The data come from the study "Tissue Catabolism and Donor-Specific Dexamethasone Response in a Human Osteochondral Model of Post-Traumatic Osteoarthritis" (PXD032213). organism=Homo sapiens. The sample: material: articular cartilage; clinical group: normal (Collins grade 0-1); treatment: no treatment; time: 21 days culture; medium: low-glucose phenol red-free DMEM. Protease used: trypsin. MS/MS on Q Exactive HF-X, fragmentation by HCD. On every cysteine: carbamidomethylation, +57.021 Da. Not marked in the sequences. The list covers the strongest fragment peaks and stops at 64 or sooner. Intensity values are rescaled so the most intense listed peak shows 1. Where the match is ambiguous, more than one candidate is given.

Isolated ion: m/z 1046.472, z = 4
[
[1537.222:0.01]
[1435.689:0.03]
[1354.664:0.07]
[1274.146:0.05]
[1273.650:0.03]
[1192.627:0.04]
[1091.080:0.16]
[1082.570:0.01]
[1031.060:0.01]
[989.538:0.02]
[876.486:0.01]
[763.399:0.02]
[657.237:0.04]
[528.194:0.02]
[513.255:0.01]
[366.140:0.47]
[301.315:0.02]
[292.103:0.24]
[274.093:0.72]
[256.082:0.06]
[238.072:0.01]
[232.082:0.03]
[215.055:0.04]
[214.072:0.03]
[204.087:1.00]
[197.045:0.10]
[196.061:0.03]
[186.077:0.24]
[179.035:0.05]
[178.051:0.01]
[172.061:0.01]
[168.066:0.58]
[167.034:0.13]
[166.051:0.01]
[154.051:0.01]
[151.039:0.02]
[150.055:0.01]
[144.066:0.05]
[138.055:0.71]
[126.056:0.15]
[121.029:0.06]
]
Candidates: not identified
Observed mass: 4181.859 Da